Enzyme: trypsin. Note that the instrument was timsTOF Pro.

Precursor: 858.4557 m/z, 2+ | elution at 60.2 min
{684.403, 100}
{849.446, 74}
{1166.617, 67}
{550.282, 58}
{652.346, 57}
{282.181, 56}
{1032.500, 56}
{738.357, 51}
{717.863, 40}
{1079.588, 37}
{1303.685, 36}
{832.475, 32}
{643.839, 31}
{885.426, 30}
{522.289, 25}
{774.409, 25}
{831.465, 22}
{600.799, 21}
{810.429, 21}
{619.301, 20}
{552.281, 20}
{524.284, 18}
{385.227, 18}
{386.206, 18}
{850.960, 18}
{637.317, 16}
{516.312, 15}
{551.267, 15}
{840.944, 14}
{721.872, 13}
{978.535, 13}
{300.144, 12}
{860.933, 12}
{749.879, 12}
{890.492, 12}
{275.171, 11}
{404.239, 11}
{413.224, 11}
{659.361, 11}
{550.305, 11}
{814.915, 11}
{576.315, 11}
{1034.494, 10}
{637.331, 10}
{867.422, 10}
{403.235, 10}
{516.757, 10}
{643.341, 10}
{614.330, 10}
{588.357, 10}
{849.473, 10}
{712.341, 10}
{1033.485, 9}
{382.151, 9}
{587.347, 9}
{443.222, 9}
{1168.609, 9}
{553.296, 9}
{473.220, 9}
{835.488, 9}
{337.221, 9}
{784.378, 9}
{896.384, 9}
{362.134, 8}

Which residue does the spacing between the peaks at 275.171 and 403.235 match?
The spacing of 128.064 matches glutamine (Q), whose residue mass is 128.059.

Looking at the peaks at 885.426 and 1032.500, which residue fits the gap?
gap=147.074; residue=phenylalanine (F); residue mass=147.068

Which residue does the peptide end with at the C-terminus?
K (lysine).

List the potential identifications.
PALMHSTFFPALQGAK
Certainty: 0.99

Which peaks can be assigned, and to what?
275.171  y3
403.235  y4
516.312  y5
587.347  y6
684.403  y7
831.465  y8
978.535  y9
1079.588  y10
1166.617  y11
1303.685  y12
652.346  y12++
717.863  y13++
774.409  y14++
282.181  b3
413.224  b4
550.282  b5
637.317  b6
738.357  b7
885.426  b8
443.222  b8++
1032.500  b9
516.757  b9++
600.799  b11++
749.879  b14++
386.206  y4-NH3
643.341  y12-H2O++
643.839  y12-NH3++
619.301  b6-H2O
867.422  b8-H2O
385.227  a4
522.289  a5
849.446  p-H2O++

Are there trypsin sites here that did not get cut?
Count: 0.

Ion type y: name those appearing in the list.
y3, y4, y5, y6, y7, y8, y9, y10, y11, y12, y13 and y14.

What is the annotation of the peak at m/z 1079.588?
Ion y10 is the peak at m/z 1079.588: the last 10 residues (TFFPALQGAK), charge 1+.